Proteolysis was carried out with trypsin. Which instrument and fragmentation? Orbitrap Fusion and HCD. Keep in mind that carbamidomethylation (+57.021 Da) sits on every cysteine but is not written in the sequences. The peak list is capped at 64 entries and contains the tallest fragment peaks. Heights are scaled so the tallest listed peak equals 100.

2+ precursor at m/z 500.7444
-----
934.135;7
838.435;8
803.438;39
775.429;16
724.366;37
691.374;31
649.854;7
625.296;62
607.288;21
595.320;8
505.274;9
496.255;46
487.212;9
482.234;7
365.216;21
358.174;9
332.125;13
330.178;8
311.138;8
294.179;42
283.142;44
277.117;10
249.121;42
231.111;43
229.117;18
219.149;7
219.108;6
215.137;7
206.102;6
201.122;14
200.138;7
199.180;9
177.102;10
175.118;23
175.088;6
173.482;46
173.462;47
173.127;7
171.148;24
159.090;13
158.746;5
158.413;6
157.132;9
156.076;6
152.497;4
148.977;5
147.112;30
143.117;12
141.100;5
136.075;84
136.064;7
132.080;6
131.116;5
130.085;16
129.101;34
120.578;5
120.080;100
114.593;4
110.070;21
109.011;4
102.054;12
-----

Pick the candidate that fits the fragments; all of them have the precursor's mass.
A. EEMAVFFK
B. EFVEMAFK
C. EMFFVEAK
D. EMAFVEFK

Answer B: EFVEMAFK.

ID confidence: 99%
Explained peaks: immonium F = 120.080; y5 = 625.296; y4 = 496.255; y2 = 294.179; a2 = 249.121; y6 = 724.366; y1-H2O = 129.101; y1 = 147.112; y5-H2O = 607.288; y3 = 365.216; y1-NH3 = 130.085; internal EMA = 332.125; a1 = 102.054; b2 = 277.117; b4-H2O = 487.212; b3-H2O = 358.174